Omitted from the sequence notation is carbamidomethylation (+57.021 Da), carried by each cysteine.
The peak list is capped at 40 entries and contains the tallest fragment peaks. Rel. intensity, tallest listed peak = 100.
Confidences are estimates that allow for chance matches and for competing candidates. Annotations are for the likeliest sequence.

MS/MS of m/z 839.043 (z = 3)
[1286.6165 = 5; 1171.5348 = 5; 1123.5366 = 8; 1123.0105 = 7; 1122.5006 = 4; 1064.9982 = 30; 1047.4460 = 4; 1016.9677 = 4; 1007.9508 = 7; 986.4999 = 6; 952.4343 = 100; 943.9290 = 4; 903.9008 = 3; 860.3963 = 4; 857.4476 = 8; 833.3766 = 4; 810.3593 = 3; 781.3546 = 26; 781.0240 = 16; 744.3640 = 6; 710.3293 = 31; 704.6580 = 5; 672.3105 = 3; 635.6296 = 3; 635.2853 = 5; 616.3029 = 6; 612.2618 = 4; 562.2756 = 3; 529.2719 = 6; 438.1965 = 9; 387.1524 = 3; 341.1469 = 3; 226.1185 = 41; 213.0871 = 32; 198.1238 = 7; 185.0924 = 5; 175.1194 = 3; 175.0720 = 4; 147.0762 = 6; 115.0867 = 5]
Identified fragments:
mz,ion
175.1194,y1 +R
529.2719,y5
616.3029,y6 +S
744.3640,y7 +Q
857.4476,y8 +I
986.4999,y9 +E
1123.5366,y10 +H
562.2756,y10++
1286.6165,y11 +Y
860.3963,y15++
903.9008,y16++ +S
952.4343,y17++ +P
1064.9982,y19++ +PQ
1122.5006,y20++ +D
781.0240,y21+++ +P
175.0720,b2 +SS
387.1524,b4 +PD
612.2618,b6 +PQ
635.2853,y11-NH3++
943.9290,y17-NH3++
1007.9508,y18-NH3++
147.0762,a2
833.3766,parent-NH3+++
185.0924,internal SP
198.1238,internal PQ-CO
213.0871,internal PD
226.1185,internal PQ
341.1469,internal DPQ
438.1965,internal PDPQ
781.3546,y21+++ M+1
1123.0105,y20++ M+1
Top hit: SSPDPQPSSSCVYHEIQSPGAER
Confidence: 0.99
Theoretical neutral mass: 2514.1081 Da | Share of listed intensity explained: 86% | Backbone bonds with an ion: 14 of 22 | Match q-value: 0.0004 | Peptide ends: one end was not made by the enzyme | Residues the ladder does not order: P5-Q6, S9-V12, P19-E22

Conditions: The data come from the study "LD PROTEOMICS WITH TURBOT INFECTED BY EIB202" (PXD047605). Species: Scophthalmus maximus. Conditions of this sample: material: liver lipid droplets; time: 48 hours post-injection; treatment: PBS injection (control). Protease used: trypsin. Precursors were fragmented using HCD; instrument: Q Exactive HF.